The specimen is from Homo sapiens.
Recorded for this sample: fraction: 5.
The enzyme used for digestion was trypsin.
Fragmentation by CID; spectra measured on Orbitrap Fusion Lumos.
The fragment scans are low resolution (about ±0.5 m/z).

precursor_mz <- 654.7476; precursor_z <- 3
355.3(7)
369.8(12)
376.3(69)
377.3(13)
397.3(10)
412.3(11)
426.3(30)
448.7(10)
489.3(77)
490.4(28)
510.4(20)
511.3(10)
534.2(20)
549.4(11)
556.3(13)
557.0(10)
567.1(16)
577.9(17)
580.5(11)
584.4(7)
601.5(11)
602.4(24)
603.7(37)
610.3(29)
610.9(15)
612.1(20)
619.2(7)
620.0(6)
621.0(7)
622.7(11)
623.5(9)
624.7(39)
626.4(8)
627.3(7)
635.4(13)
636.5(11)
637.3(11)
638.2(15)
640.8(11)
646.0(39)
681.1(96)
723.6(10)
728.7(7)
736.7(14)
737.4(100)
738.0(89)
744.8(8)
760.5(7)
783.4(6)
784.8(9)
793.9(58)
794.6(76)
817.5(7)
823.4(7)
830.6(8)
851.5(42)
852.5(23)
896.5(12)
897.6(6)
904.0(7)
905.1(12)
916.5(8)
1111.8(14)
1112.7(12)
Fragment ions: 376.3 (y1 +K[TMT6plex]) | 489.3 (y2 +I) | 602.4 (y3 +L) | 830.6 (y5 +DL) | 1111.8 (y8 +PAL) | 556.3 (y8(2+)) | 369.8 (b2(2+) +[TMT6plex]-C[Trioxidation]K[TMT6plex]) | 851.5 (b3 +I) | 426.3 (b3(2+)) | 510.4 (b5(2+) +PA) | 567.1 (b6(2+) +L) | 624.7 (b7(2+) +D) | 681.1 (b8(2+) +L) | 737.4 (b9(2+) +L) | 793.9 (b10(2+) +I) | 584.4 (y3-H2O) | 823.4 (a3) | 377.3 (y1+i) | 490.4 (y2+i) | 852.5 (b3+i) | 1112.7 (y8+i)
Best candidate: [TMT6plex]-C[Trioxidation]K[TMT6plex]IPALDLLIK[TMT6plex]
Certainty: probable
Modified residues: a TMT 6/10/11-plex tag on the N-terminus, trioxidation on C1, a TMT 6/10/11-plex tag on K2 and a TMT 6/10/11-plex tag on K11
Molecular formula: C81[13C]12H163N16[15N]3O23S
Monoisotopic mass: 1961.2204 Da
Error: +0.3 ppm
Share of listed intensity explained: 52%
Bonds covered: 8 of 10
Protein: DNA-dependent protein kinase catalytic subunit (PRKDC, P78527)
Protein positions: 123-133
Species: Homo sapiens
Measured neutral mass: 1961.221 Da
Residues whose order the peaks leave open: C1-K2, P4-A5